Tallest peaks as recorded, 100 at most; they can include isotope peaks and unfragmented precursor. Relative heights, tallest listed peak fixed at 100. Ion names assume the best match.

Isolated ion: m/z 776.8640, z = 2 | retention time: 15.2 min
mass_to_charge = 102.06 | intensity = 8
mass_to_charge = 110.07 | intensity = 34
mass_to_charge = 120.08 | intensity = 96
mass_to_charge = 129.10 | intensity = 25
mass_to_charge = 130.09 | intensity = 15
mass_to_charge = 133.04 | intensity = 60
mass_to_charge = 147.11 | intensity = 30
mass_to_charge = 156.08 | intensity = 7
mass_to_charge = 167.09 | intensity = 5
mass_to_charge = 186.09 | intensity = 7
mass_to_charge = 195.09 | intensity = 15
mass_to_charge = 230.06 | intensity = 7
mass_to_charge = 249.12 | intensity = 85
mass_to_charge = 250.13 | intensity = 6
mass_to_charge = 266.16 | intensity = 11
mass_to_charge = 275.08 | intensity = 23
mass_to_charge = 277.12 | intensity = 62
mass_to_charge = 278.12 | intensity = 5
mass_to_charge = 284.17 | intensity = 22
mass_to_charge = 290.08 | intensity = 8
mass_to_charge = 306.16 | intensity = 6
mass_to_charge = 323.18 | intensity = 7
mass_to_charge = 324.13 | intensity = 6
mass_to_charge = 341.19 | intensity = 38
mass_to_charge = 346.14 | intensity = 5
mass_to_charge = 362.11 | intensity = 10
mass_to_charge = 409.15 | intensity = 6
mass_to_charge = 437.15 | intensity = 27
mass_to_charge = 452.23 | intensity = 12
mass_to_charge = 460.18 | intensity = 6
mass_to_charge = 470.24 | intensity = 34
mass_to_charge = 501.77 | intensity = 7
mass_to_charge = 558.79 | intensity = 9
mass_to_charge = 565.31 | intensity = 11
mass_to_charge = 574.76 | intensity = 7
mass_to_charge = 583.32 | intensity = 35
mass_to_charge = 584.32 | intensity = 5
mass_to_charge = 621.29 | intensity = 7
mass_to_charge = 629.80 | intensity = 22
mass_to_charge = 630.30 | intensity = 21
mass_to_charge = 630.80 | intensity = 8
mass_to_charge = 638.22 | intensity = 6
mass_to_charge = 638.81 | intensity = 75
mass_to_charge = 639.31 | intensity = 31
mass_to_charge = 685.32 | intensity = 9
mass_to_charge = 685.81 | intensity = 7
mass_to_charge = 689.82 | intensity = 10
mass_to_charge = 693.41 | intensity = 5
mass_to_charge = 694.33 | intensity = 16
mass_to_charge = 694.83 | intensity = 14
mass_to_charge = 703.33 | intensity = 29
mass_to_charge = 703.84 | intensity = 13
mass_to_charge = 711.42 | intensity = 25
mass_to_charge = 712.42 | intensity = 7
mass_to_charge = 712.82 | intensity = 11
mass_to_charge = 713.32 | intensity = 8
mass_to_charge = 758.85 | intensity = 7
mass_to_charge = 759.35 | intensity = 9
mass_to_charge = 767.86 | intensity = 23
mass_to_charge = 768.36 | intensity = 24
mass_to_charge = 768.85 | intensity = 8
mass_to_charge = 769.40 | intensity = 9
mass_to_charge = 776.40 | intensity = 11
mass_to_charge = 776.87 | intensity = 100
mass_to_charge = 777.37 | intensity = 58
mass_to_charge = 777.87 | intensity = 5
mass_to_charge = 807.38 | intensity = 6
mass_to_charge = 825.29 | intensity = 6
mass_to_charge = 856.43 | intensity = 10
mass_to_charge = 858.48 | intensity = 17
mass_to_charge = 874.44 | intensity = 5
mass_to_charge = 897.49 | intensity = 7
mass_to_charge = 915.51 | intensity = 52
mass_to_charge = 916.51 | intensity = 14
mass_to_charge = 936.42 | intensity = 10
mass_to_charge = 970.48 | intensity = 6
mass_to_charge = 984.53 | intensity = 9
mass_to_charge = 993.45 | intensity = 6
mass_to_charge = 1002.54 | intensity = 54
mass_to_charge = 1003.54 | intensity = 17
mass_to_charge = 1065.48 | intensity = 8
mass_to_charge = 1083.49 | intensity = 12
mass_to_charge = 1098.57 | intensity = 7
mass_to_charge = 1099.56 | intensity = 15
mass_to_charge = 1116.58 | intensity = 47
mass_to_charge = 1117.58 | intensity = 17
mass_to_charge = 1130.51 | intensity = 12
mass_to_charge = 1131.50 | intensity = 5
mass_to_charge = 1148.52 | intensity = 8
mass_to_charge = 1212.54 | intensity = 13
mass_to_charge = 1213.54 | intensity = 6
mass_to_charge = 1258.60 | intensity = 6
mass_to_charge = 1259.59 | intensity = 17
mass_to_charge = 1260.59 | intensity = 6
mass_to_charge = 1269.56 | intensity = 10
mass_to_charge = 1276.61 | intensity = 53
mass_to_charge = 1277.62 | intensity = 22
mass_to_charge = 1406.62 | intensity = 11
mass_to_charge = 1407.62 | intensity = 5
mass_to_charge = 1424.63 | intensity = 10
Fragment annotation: 776.87 (prec++), 120.08 (imm(F)), 249.12 (a2), 638.81 (y11++), 277.12 (b2), 133.04 (imm(C(cam))), 777.37 (prec++ 13C), 1002.54 (y9), 1276.61 (y11), 915.51 (y8), 1116.58 (y10), 341.19 (y3), 583.32 (y5), 110.07 (imm(H)), 470.24 (y4), 639.31 (y11++ 13C), 147.11 (y1), 703.33 (y12++), 437.15 (b3), 129.10 (y1-H2O), 711.42 (y6), 768.36 (prec-NH3++), 275.08 (int. C[+57.0215]N), 767.86 (prec-H2O++), 1277.62 (y11 13C), 284.17 (y2), 629.80 (y11-H2O++), 630.30 (y11-H2O++ 13C), 1259.59 (y11-NH3), 1003.54 (y9 13C), 1117.58 (y10 13C), 858.48 (y7), 694.33 (y12-H2O++), 130.09 (y1-NH3), 1099.56 (y10-NH3), 195.09 (int. GH), 916.51 (y8 13C), 694.83 (y12-H2O++ 13C), 703.84 (y12++ 13C), 1212.54 (b10), 452.23 (y4-H2O), 1083.49 (b9), 565.31 (y5-H2O), 1406.62 (b12), 266.16 (y2-H2O), 1269.56 (b11), 362.11 (int. C[+57.0215]NS), 984.53 (y9-H2O), 558.79 (y10++), 290.08 (int. EC[+57.0215]), 102.06 (imm(E)), 768.85 (prec-NH3++ 13C), 630.80 (y11-H2O++ 13C2), 1065.48 (b9-H2O), 897.49 (y8-H2O), 712.42 (y6 13C), 1098.57 (y10-H2O), 501.77 (y9++), 323.18 (y3-H2O), 638.22 (b5), 825.29 (b7-NH3), 250.13 (a2 13C), 1258.60 (y11-H2O), 1213.54 (b10 13C), 324.13 (int. EGH), 1260.59 (y11-NH3 13C), 409.15 (a3), 278.12 (b2 13C), 1407.62 (b12 13C), 777.87 (prec++ 13C2), 584.32 (y5 13C), 167.09 (int. GH-CO), 693.41 (y6-H2O)
Assignment: FEC[+57.0215]NSGFKIEGHK [0.99]
Mods: carbamidomethylation on C3
Formula: C68H101N19O21S
Precursor mass error: -0.4 ppm
Cleavages seen: 12 of 12
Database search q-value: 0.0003
Neutral mass: 1551.713 Da
Order not shown by the fragments: none

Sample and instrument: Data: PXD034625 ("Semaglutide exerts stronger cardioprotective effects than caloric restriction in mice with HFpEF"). The sample originates from Mus musculus. Aged female mice were fed a high-fat diet with angiotensin II infusion to model HFpEF, then treated with semaglutide, vehicle or pair feeding, and compared with chow controls. Left ventricle and plasma proteomes were measured. The sample: material: blood plasma. Cleaved with trypsin. Fragmented by HCD.